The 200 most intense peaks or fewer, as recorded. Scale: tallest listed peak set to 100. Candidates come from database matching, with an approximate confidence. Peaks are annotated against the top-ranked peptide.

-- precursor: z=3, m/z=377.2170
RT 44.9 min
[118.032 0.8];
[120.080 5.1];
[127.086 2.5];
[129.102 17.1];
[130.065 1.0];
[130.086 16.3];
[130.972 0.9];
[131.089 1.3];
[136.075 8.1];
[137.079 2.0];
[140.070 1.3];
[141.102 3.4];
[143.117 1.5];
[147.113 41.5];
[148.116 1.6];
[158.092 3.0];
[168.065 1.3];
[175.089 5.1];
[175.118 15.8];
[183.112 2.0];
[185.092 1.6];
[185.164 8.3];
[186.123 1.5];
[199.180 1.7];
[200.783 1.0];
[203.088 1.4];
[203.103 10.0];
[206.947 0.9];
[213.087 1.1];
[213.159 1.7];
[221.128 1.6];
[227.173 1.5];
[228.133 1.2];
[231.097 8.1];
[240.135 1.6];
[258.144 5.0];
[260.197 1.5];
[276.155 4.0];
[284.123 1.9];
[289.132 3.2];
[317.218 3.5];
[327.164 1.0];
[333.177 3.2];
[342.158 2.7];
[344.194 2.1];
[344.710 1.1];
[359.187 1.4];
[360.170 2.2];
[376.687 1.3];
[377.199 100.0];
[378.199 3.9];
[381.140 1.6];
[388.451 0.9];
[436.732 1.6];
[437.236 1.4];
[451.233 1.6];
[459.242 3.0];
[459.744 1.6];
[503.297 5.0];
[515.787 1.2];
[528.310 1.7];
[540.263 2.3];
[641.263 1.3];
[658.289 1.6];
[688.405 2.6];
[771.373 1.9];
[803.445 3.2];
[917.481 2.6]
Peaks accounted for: {"147.113": "y1 +K", "260.197": "y2 +I", "317.218": "y3 +G", "503.297": "y4 +W", "344.710": "y5^2+ +K(cam)", "803.445": "y6 +D", "917.481": "y7 +N", "459.242": "y7^2+", "515.787": "y8^2+ +L", "344.194": "y8^3+", "213.159": "b2 +VL", "129.102": "y1-H2O", "130.086": "y1-NH3", "185.164": "a2", "131.089": "y1-NH3 13C", "148.116": "y1 13C", "459.744": "y7^2+ 13C"}
Top hit: VLNDK(cam)WGIK
Reliability: 90%
Molecular formula: C52H84N14O14
Calculated monoisotopic mass: 1128.6291 Da
Error: +0.0 ppm
Bonds covered: 8 of 8
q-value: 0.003
Protein: Glyceraldehyde-3-phosphate dehydrogenase (cbbG2, Q1LJ24)
Protein positions: 162-170
Residues the ladder does not order: none

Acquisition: Sampled organism(s): Cupriavidus metallidurans CH34. The sample: medium: Tris-buffered mineral salt medium with sodium gluconate. Protease used: trypsin. The measurements used Orbitrap Exploris 480 as the mass spectrometer and HCD for fragmentation.